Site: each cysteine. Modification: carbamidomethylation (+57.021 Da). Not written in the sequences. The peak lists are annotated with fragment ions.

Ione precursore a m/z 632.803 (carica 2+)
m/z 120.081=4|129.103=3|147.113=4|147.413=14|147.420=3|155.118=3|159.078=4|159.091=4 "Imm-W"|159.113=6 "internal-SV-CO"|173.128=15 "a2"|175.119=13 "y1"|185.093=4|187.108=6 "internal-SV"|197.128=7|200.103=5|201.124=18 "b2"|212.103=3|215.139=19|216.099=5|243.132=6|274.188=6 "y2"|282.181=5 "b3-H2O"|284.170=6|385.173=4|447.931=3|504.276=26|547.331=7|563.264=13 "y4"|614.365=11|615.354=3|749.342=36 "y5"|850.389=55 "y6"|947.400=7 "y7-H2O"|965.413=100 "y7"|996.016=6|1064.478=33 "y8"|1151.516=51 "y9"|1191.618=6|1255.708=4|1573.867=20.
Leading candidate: LSVDTWCEVR, probability 99%
Matched intensity: 67%
Cleavages seen: 8 of 9
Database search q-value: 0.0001
Protein match: E3 ubiquitin-protein ligase listerin (LOC113501417, A0A7E5WD43)
Residues the ladder does not order: C7-E8

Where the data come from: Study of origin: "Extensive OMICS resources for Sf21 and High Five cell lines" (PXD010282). The study's record names Spodoptera frugiperda and Trichoplusia ni. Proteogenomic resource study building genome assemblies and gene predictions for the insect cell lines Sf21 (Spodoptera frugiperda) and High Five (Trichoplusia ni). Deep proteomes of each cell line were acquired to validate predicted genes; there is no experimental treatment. Sample details: strain: High Five; material: cells; extract: tryptic peptides, high pH reversed-phase prefractionated; method: MaxQuant Andromeda peak list, HCD FTMS. Digest: trypsin. Fragment peaks have been charge-reduced to 1+ wherever their charge could be determined.